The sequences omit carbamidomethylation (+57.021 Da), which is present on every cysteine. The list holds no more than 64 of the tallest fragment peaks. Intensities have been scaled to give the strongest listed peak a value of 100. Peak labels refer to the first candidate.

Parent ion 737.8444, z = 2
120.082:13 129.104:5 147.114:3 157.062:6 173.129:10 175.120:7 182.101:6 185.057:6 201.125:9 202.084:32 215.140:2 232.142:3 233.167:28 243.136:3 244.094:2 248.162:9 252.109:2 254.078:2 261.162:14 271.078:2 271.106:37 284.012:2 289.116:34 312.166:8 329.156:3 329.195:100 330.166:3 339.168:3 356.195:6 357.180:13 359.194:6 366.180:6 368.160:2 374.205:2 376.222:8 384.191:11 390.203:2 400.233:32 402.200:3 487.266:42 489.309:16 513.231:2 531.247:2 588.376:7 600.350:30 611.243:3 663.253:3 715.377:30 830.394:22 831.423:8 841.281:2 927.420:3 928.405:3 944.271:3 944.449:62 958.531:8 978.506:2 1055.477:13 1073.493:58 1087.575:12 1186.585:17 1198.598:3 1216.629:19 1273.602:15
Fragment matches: y1 175.120, y2 232.142, y3 329.195, y4 400.233, y5 487.266, y6 600.350, y7 715.377, y9 944.449, y10 1073.493, y11 1186.585, y12 1273.602, b2 202.084, b3 289.116, b4 402.200, b5 531.247, y3-NH3 312.166, y9-NH3 927.420, y10-H2O 1055.477, b2-NH3 185.057, b3-H2O 271.106, b4-H2O 384.191, b5-H2O 513.231, a4 374.205, int. SL-CO 173.129, int. SL 201.125, int. LE-CO 215.140, int. LE 243.136, int. EN 244.094, int. SLE 330.166, int. LEN-H2O 339.168, int. LEN 357.180
Plausible peptides:
#1 SNSLENDDLSAPGR: very high, 99%
Modifications: none
Molecular formula: C58H95N19O26
Mass error: +3.2 ppm
Matched intensity: 72%
Backbone bonds with an ion: 11 of 13
Source protein: Leucine-rich repeat flightless-interacting protein 1 (LRRFIP1, Q32MZ4)
Organism: Homo sapiens
Residues the ladder does not order: S1-N2, N6-D7

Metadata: This one is from Homo sapiens. Frag. method: HCD.